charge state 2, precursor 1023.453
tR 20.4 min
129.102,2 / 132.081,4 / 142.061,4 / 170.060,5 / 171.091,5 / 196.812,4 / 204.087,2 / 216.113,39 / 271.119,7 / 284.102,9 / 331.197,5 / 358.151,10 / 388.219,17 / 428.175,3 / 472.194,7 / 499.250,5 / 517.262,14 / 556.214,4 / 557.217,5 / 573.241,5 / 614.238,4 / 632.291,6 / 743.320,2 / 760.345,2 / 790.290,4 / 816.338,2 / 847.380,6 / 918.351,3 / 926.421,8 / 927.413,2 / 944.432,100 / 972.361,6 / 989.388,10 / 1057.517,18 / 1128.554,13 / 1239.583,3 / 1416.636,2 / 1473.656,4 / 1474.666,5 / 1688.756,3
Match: [Carbamidomethyl]-WNNTGC[Carbamidomethyl]QALPSQDEGPSK
Assignment confidence: moderate
Observed mass: 2044.891 Da
Identified fragments: 331.197 y3 +PSK, 388.219 y4 +G, 517.262 y5 +E, 632.291 y6 +D, 760.345 y7 +Q, 847.380 y8 +S, 944.432 y9 +P, 1057.517 y10 +L, 1128.554 y11 +A, 1416.636 y13 +C[Carbamidomethyl]Q, 1473.656 y14 +G, 1688.756 y16 +NT, 358.151 b2 +[Carbamidomethyl]-WN, 472.194 b3 +N, 573.241 b4 +T, 790.290 b6 +GC[Carbamidomethyl], 918.351 b7 +Q, 989.388 b8 +A, 129.102 y1-H2O, 499.250 y5-H2O, 743.320 y7-NH3, 926.421 y9-H2O, 927.413 y9-NH3, 1239.583 y12-NH3, 556.214 b4-NH3, 972.361 b8-NH3, 216.113 a1, 428.175 int. PSQD, 557.217 int. PSQDE, 614.238 int. PSQDEG, 1474.666 y14 isotope

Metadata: Material from Homo sapiens was analysed. Sputum solubilised with DTT in PBS, centrifuged; RapiGest, iodoacetamide alkylation, trypsin digestion, Evotip C18 desalting; label-free nano-LC-MS/MS on Q Exactive HF, 35 min gradient, data-dependent top-16 HCD, positive mode. The sample: material: sputum. Protease for the digest: trypsin. Acquired on Q Exactive HF.